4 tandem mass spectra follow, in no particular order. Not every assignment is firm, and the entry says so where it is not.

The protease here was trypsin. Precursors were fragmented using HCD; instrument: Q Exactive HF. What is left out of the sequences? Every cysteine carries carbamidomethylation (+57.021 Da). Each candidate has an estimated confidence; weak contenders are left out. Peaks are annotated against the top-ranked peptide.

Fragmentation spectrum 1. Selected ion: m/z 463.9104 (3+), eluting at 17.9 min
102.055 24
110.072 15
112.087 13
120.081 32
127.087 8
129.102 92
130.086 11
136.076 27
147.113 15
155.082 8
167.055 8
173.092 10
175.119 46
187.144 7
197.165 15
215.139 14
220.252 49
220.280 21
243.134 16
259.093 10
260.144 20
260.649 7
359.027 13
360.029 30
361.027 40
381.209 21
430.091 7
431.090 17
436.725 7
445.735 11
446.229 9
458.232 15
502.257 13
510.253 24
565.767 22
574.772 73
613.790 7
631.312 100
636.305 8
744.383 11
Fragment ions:
y1: 175.12
y4^2: 260.14
y6^2: 381.21
y7^2: 445.74
y8^2: 510.25
y9^2: 574.77
y10^2: 631.31
y4-17: 502.26
y6-17: 744.38
y7-18^2: 436.73
y9-18^2: 565.77
parent-17^3: 458.23
int(LE-28): 215.14
int(LE): 243.13
int(EE): 259.09
imm E: 102.06
imm R-17: 112.09
Candidates, best first:
1) KLEEELEGMRR (confidence 0.99)
Share of listed intensity explained: 49%
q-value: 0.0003
Neutral mass: 1388.709 Da

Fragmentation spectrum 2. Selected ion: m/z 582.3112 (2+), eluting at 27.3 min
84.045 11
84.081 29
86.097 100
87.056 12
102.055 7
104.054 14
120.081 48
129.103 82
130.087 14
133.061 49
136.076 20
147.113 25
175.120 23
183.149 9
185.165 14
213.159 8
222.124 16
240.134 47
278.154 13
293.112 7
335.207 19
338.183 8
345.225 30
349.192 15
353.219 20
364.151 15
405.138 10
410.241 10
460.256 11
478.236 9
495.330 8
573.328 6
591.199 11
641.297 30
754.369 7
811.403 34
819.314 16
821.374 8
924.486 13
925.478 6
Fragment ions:
y1: 147.11
y2: 278.15
y3: 349.19
y4: 478.24
y5: 641.30
y7: 811.40
y8: 924.49
b2: 240.13
b3: 353.22
b4: 410.24
y1-18: 129.10
y1-17: 130.09
b2-18: 222.12
b3-18: 335.21
a1: 84.05
int(YE): 293.11
int(YEA): 364.15
imm K-17: 84.08
imm L/I: 86.10
imm E: 102.06
imm M: 104.05
imm Y: 136.08
Candidates, best first:
1) (pyro)-QKLGIYEAMK (confidence 0.99)
Share of listed intensity explained: 66%
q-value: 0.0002
Neutral mass: 1162.608 Da

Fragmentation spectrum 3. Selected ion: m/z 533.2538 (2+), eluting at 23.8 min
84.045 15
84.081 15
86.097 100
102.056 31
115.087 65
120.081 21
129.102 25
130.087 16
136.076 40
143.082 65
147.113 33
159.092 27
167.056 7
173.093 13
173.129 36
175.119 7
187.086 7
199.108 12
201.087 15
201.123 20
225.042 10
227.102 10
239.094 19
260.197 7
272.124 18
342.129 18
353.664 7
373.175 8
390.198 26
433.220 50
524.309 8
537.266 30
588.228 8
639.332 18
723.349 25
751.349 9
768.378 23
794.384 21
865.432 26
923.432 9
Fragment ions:
y1: 147.11
y6: 794.38
y7: 865.43
y7^2: 433.22
b2: 201.09
b3: 272.12
b4: 373.18
y1-18: 129.10
y1-17: 130.09
a1: 102.06
a2: 173.09
imm E-18: 84.05
imm K-17: 84.08
Candidates, best first:
1) EAATRNM(ox)EK (confidence 0.50)
Neutral mass: 1064.493 Da

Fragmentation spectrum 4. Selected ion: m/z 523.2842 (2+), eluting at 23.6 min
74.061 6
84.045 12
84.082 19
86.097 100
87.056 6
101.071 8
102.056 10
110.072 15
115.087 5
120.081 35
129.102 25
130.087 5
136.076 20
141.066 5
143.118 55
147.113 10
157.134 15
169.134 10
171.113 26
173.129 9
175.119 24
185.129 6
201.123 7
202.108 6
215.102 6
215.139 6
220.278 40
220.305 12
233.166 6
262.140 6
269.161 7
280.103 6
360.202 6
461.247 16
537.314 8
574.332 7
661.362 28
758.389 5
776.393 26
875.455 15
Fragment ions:
y1: 175.12
y3: 360.20
y4: 461.25
y5: 574.33
y6: 661.36
y7: 776.39
y8: 875.46
b2: 171.11
a2: 143.12
int(SI-28): 173.13
int(SI): 201.12
int(VD): 215.10
int(IT): 215.14
imm T: 74.06
imm Q-17: 84.05
imm L/I: 86.10
imm Q: 101.07
Candidates, best first:
1) GIVDSITGQR (confidence 0.98)
Share of listed intensity explained: 56%
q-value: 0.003
Neutral mass: 1044.554 Da